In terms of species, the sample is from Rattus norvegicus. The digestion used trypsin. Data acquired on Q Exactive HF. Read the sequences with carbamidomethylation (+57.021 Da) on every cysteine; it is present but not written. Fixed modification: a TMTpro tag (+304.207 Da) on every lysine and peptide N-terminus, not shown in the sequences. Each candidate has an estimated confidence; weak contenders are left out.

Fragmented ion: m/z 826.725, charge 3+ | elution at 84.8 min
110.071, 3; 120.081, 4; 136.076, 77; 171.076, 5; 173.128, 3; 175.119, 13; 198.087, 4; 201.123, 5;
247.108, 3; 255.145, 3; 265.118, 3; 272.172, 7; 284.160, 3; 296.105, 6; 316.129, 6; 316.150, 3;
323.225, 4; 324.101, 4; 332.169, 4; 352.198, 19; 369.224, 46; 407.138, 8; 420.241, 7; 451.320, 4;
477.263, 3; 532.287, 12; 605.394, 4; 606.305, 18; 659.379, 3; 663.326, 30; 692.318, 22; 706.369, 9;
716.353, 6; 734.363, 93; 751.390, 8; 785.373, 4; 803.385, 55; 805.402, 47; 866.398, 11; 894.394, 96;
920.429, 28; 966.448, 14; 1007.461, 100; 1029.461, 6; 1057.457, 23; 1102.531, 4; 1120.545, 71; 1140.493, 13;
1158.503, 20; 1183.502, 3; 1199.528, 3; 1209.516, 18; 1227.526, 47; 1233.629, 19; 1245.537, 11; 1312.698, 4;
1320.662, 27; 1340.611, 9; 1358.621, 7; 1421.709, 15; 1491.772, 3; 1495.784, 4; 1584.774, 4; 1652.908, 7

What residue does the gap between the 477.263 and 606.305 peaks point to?
The difference is 129.042, which corresponds to glutamate (E), residue mass 129.043.

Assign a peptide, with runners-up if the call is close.
DGEGACYTSLISDICYPPR
P(correct): 99%
Alternatives: none found

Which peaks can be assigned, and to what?
y8	1007.461
b6	894.394
b5	734.363
Imm-Y	136.076
y9	1120.545
b9-H2O	1227.526
y6	805.402
y3	369.224
b4	663.326
y7	920.429
y11	1320.662
b7	1057.457
y5	692.318
b8	1158.503
y3-NH3	352.198
y10	1233.629
b3	606.305
y12	1421.709
b8-H2O	1140.493
y1	175.119
y4	532.287
a6	866.398
b9	1245.537
b10-H2O	1340.611
a5	706.369
b1	420.241
b10	1358.621
y2	272.172
int(CY-CO)	296.105
b5-H2O	716.353
a7	1029.461
int(SL)	201.123
y9-H2O	1102.531
int(CY)	324.101
y13	1584.774
int(YT-H2O)	247.108
b2	477.263
int(SL-CO)	173.128
int(YT)	265.118
int(ISD)	316.150
y2-NH3	255.145

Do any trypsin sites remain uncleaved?
No missed sites.

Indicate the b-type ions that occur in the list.
b1, b2, b3, b4, b5, b6, b7, b8, b9 and b10.